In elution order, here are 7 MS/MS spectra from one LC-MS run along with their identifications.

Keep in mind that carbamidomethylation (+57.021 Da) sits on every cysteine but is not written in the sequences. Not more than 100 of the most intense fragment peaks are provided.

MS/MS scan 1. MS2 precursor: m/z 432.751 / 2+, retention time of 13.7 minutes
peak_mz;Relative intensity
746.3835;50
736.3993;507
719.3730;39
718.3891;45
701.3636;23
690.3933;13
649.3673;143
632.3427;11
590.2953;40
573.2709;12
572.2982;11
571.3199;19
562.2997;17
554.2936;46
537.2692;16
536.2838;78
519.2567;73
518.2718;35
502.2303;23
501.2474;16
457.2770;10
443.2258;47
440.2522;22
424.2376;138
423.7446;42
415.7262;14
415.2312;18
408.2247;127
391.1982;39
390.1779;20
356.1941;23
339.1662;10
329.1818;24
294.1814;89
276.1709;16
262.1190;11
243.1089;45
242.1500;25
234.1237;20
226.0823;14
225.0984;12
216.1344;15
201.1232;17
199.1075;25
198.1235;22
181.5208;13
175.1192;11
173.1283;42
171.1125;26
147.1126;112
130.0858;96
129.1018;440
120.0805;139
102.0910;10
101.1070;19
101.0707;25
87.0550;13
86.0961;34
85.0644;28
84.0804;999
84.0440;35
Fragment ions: 147.11 = y1 | 294.18 = y2 | 408.22 = y3 | 536.28 = y4 | 649.37 = y5 | 736.40 = y6 | 216.13 = b2 | 457.28 = b4 | 571.32 = b5 | 718.39 = b6 | 129.10 = y1-18 | 130.09 = y1-17 | 276.17 = y2-18 | 391.20 = y3-17 | 518.27 = y4-18 | 519.26 = y4-17 | 632.34 = y5-17 | 719.37 = y6-17 | 198.12 = b2-18 | 199.11 = b2-17 | 440.25 = b4-17 | 554.29 = b5-17 | 701.36 = b6-17 | 101.11 = a1 | 690.39 = a6 | 423.74 = precursor-18(2+) | 424.24 = precursor-17(2+) | 173.13 = int. SL-28 | 201.12 = int. SL | 234.12 = int. NF-28 | 242.15 = int. LQ | 243.11 = int. QN | 262.12 = int. NF | 329.18 = int. SLQ | 356.19 = int. LQN | 390.18 = int. QNF | 443.23 = int. SLQN | 84.04 = imm Q-17 | 84.08 = imm K-17 | 86.10 = imm L/I | 87.06 = imm N | 101.07 = imm Q | 120.08 = imm F
Best candidate: KSLQNFK
Confidence: 99%

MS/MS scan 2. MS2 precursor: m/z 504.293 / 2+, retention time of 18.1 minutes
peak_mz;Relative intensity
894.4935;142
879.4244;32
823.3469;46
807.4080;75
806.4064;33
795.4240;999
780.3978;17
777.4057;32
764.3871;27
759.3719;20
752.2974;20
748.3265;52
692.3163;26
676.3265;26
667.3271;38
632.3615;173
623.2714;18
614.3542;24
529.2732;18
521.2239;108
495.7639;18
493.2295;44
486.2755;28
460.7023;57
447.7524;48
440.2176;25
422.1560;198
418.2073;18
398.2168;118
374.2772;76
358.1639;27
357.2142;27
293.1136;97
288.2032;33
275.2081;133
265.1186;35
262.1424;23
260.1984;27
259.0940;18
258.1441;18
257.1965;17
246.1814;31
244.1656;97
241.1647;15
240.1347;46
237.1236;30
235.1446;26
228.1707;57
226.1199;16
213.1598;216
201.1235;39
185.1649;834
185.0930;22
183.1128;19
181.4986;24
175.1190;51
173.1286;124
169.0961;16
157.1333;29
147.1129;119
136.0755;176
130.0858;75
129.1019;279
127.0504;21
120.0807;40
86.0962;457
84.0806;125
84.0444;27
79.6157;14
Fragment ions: 147.11 = y1 | 275.21 = y2 | 374.28 = y3 | 632.36 = y5 | 795.42 = y6 | 398.22 = y6(2+) | 894.49 = y7 | 447.75 = y7(2+) | 213.16 = b2 | 129.10 = y1-18 | 130.09 = y1-17 | 257.20 = y2-18 | 614.35 = y5-18 | 185.16 = a2 | 228.17 = int. VK | 259.09 = int. EE | 265.12 = int. YE-28 | 293.11 = int. YE | 357.21 = int. EVK | 358.16 = int. EEV | 422.16 = int. YEE | 521.22 = int. VYEE | 84.04 = imm E-18 | 84.08 = imm K-17 | 86.10 = imm L/I | 136.08 = imm Y
Best candidate: LVYEEVKK
Confidence: 99%
From protein: CBM20 domain-containing protein (KIW84_021965, A0A9D5B621); Residues: 800-807

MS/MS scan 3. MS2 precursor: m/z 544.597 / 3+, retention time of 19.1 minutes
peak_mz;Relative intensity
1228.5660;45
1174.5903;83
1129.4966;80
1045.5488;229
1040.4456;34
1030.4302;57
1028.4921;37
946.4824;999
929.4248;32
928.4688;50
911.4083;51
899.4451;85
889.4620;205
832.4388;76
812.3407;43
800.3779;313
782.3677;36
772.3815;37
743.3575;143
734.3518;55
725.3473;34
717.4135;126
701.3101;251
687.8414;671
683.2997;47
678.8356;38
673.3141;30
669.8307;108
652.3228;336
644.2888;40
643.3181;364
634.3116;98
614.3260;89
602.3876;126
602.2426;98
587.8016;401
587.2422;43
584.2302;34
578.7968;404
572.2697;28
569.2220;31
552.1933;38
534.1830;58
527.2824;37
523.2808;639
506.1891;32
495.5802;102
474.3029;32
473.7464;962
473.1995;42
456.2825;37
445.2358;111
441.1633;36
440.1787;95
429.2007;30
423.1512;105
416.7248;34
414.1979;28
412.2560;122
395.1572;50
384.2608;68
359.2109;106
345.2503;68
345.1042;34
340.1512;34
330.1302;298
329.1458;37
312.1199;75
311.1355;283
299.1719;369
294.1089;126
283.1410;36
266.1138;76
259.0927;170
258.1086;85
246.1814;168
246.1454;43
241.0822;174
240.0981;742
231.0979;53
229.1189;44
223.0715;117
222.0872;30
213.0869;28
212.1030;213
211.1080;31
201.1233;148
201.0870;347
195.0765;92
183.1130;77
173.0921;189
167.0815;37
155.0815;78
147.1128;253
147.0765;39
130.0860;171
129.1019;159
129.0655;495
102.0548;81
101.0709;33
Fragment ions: 147.11 = y1 | 246.18 = y2 | 345.25 = y3 | 602.39 = y5 | 717.41 = y6 | 359.21 = y6(2+) | 832.44 = y7 | 416.72 = y7(2+) | 889.46 = y8 | 445.24 = y8(2+) | 946.48 = y9 | 473.75 = y9(2+) | 1045.55 = y10 | 523.28 = y10(2+) | 1174.59 = y11 | 587.80 = y11(2+) | 652.32 = y12(2+) | 687.84 = y13(2+) | 258.11 = b2 | 329.15 = b3 | 129.10 = y1-18 | 130.09 = y1-17 | 456.28 = y4-18 | 928.47 = y9-18 | 578.80 = y11-18(2+) | 643.32 = y12-18(2+) | 678.84 = y13-18(2+) | 743.36 = y14-17(2+) | 240.10 = b2-18 | 241.08 = b2-17 | 311.14 = b3-18 | 312.12 = b3-17 | 440.18 = b4-18 | 441.16 = b4-17 | 569.22 = b5-18 | 102.05 = a1 | 173.09 = int. AE-28 | 201.09 = int. AE | 201.12 = int. EV-28 | 211.11 = int. EV-18 | 229.12 = int. EV | 231.10 = int. EE-28 | 259.09 = int. EE | 330.13 = int. AEE | 345.10 = int. GGDD | 429.20 = int. AEEV | 101.07 = imm Q
Best candidate: EQAEEVGGDDKEVVK
Confidence: 99%
From protein: Magnesium-protoporphyrin IX methyltransferase C-terminal domain-containing protein (KIW84_071032, A0A9D4VH96); Residues: 87-101

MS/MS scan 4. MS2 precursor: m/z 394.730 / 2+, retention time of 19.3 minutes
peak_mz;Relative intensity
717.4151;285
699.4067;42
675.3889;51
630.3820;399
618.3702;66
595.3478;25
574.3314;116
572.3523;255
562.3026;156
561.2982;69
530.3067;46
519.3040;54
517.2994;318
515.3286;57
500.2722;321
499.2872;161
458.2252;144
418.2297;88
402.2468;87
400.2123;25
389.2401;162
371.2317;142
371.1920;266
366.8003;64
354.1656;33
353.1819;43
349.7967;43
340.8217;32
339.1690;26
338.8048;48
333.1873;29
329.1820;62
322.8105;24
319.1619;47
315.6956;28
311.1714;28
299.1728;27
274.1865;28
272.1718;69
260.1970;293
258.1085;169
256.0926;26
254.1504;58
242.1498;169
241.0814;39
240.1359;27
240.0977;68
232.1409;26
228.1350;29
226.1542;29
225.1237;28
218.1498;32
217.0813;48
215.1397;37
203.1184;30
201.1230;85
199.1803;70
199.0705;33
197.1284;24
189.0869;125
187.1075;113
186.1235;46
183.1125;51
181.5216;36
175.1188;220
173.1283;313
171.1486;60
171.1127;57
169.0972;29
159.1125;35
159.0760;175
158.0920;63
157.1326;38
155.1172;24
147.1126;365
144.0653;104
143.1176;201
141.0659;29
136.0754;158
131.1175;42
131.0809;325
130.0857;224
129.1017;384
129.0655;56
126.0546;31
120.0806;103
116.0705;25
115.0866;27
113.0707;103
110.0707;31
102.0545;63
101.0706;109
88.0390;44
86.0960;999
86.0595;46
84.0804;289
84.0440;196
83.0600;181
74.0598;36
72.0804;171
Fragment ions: 147.11 = y1 | 260.20 = y2 | 389.24 = y3 | 517.30 = y4 | 630.38 = y5 | 315.70 = y5(2+) | 717.42 = y6 | 159.08 = b2 | 129.10 = y1-18 | 130.09 = y1-17 | 371.23 = y3-18 | 499.29 = y4-18 | 500.27 = y4-17 | 699.41 = y6-18 | 141.07 = b2-18 | 254.15 = b3-18 | 131.08 = a2 | 311.17 = int. SLQ-18 | 329.18 = int. SLQ | 353.18 = int. LQE-18 | 371.19 = int. LQE | 458.23 = int. SLQE | 84.04 = imm E-18 | 84.08 = imm K-17 | 86.10 = imm L/I | 101.07 = imm Q | 102.05 = imm E
Best candidate: ASLQEIK
Confidence: 99%

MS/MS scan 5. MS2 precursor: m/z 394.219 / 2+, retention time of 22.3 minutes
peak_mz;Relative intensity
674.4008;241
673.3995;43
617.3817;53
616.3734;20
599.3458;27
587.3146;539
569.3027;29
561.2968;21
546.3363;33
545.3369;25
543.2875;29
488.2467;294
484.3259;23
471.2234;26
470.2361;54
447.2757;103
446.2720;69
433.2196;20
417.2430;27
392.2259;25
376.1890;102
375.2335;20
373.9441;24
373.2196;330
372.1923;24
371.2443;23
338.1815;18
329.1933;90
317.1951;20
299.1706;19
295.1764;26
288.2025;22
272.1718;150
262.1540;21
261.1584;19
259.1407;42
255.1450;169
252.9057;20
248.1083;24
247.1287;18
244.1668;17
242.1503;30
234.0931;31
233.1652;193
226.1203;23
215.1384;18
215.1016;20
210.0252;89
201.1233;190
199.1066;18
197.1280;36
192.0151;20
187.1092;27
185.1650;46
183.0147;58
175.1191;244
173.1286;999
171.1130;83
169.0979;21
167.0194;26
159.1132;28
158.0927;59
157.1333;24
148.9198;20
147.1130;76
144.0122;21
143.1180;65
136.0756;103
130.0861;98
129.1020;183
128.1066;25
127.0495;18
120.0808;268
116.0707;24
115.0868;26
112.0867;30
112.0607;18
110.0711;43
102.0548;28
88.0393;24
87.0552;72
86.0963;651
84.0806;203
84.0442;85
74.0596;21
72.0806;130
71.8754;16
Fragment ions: 175.12 = y1 | 272.17 = y2 | 373.22 = y3 | 488.25 = y4 | 587.31 = y5 | 201.12 = b2 | 158.09 = y1-17 | 255.15 = y2-17 | 470.24 = y4-18 | 471.22 = y4-17 | 569.30 = y5-18 | 173.13 = a2 | 187.11 = int. VD-28 | 199.11 = int. TP | 215.10 = int. VD | 72.08 = imm V | 74.06 = imm T | 86.10 = imm L/I | 88.04 = imm D | 112.09 = imm R-17
Best candidate: SLVDTPR
Confidence: 99%
From protein: PORR domain-containing protein (KIW84_030158, A0A9D5AYY2); Residues: 411-417
Probably co-isolated: IGAVAVTR, charge 2, m/z 393.75; its peaks: 171.11 = b2 | 242.15 = b3 | 375.23 = y3 | 446.27 = y4 | 545.34 = y5 | 616.37 = y6 | 673.40 = y7

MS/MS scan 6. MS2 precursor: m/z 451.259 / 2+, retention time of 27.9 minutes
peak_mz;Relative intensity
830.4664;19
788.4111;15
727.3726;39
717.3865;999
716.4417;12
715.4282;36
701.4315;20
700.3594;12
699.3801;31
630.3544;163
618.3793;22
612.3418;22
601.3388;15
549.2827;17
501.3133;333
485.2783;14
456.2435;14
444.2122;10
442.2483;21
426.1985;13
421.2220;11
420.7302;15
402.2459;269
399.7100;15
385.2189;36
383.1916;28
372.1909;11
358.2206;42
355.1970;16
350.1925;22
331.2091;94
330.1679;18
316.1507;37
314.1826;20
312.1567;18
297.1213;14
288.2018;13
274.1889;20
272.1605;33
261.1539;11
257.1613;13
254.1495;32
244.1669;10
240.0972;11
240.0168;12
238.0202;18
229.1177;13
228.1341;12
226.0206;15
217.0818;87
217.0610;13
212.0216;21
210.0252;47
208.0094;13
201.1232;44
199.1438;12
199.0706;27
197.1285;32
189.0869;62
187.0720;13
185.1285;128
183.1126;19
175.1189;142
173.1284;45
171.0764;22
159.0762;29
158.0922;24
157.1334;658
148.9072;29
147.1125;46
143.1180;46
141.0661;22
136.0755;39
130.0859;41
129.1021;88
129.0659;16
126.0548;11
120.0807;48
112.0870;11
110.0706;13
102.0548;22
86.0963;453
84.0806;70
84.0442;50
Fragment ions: 175.12 = y1 | 274.19 = y2 | 331.21 = y3 | 402.25 = y4 | 501.31 = y5 | 630.35 = y6 | 717.39 = y7 | 830.47 = y8 | 185.13 = b2 | 272.16 = b3 | 158.09 = y1-17 | 257.16 = y2-17 | 314.18 = y3-17 | 385.22 = y4-17 | 612.34 = y6-18 | 699.38 = y7-18 | 700.36 = y7-17 | 350.19 = y7-18(2+) | 254.15 = b3-18 | 383.19 = b4-18 | 157.13 = a2 | 244.17 = a3 | 442.25 = precursor-18(2+) | 129.07 = int. AG | 173.13 = int. LS-28 | 183.11 = int. LS-18 | 189.09 = int. SE-28 | 199.07 = int. SE-18 | 201.12 = int. LS | 217.08 = int. SE | 228.13 = int. VAG | 229.12 = int. EV | 312.16 = int. LSE-18 | 316.15 = int. SEV | 330.17 = int. LSE | 84.04 = imm E-18 | 86.10 = imm L/I | 102.05 = imm E | 112.09 = imm R-17
Best candidate: ALSEVAGVR
Confidence: 99%
From protein: NADH dehydrogenase [ubiquinone] iron-sulfur protein 1, mitochondrial (KIW84_053522, A0A9D4WSZ6); Residues: 661-669

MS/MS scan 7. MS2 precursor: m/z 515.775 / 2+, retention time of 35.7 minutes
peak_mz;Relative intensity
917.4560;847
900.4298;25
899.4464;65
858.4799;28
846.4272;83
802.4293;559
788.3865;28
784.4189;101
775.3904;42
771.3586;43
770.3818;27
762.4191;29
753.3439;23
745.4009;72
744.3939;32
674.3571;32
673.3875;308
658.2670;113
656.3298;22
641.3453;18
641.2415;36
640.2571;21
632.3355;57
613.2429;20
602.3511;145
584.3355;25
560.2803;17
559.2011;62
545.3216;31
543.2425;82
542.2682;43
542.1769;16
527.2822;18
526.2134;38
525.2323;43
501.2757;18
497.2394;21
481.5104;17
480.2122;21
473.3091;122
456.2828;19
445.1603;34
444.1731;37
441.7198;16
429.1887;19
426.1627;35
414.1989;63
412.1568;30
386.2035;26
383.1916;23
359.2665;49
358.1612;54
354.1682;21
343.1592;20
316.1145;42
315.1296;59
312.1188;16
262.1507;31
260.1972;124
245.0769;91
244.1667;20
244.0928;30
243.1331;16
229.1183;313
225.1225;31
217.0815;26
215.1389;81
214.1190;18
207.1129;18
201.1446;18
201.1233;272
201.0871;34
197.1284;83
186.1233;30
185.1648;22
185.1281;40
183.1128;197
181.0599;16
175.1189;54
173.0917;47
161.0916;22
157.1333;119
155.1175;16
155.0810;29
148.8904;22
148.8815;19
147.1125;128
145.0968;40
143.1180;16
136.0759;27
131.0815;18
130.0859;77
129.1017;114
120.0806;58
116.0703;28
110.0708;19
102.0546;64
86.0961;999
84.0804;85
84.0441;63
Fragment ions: 147.11 = y1 | 260.20 = y2 | 359.27 = y3 | 473.31 = y4 | 602.35 = y5 | 673.39 = y6 | 802.43 = y7 | 917.46 = y8 | 229.12 = b2 | 358.16 = b3 | 771.36 = b7 | 129.10 = y1-18 | 130.09 = y1-17 | 456.28 = y4-17 | 584.34 = y5-18 | 784.42 = y7-18 | 899.45 = y8-18 | 900.43 = y8-17 | 753.34 = b7-18 | 201.12 = a2 | 173.09 = int. EA-28 | 186.12 = int. NV-28 | 201.09 = int. EA | 214.12 = int. NV | 217.08 = int. DE-28 | 244.09 = int. EN | 245.08 = int. DE | 315.13 = int. AEN | 316.11 = int. DEA | 343.16 = int. ENV | 414.20 = int. AENV | 444.17 = int. EAEN | 445.16 = int. DEAE | 84.04 = imm E-18 | 84.08 = imm K-17 | 86.10 = imm L/I | 102.05 = imm E
Best candidate: IDEAENVLK
Confidence: 99%

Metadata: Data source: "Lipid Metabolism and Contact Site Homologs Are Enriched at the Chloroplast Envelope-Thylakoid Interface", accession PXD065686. Derived from Lathyrus oleraceus. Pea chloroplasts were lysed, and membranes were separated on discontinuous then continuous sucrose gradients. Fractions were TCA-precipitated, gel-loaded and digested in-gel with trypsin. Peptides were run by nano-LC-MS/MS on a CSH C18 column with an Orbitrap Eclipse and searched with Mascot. Experimental condition: material: chloroplast membrane fraction; extract: sucrose gradient membrane fraction, in-gel tryptic digest. enzyme=trypsin. Acquisition was done on Orbitrap Eclipse.